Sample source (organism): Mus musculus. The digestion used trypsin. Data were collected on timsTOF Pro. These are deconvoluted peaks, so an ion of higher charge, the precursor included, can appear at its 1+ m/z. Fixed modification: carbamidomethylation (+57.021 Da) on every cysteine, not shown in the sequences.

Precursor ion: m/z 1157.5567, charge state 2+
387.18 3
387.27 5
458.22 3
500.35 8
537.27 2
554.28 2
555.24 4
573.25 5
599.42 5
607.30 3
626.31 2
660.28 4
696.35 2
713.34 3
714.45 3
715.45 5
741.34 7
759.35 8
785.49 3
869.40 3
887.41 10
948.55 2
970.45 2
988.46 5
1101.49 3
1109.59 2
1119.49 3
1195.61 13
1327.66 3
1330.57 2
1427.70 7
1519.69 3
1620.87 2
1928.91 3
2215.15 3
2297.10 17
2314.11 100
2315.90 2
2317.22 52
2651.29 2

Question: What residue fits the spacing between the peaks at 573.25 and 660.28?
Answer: The distance between the peaks is 87.03, which fits the residue mass of serine (S), 87.03.

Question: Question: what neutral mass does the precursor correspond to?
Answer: Take the m/z, subtract 1.00728, multiply what remains by 2, and you get 2313.099 Da.

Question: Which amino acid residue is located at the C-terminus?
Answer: R (arginine).

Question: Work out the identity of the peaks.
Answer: y3 +VLR (387.27), y4 +I (500.35), y5 +V (599.42), y6 +D (714.45), y7 +A (785.49), y8 +Y (948.55), y10 +SC (1195.61), y12 +TM (1427.70), b4 (387.18), b5 +A (458.22), b6 +D (573.25), b7 +S (660.28), b8 +V (759.35), b9 +Q (887.41), b10 +T (988.46), b11 +M (1119.49), b6-H2O (555.24), b8-H2O (741.34), b9-H2O (869.40), b10-H2O (970.45), b11-H2O (1101.49), precursor (2314.11)

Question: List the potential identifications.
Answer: GESLADSVQTMSCYADVIVLR
Certainty: 0.99
Also possible: none close

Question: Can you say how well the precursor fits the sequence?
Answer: The calculated m/z is 1157.5563, so the error is +0.3 ppm.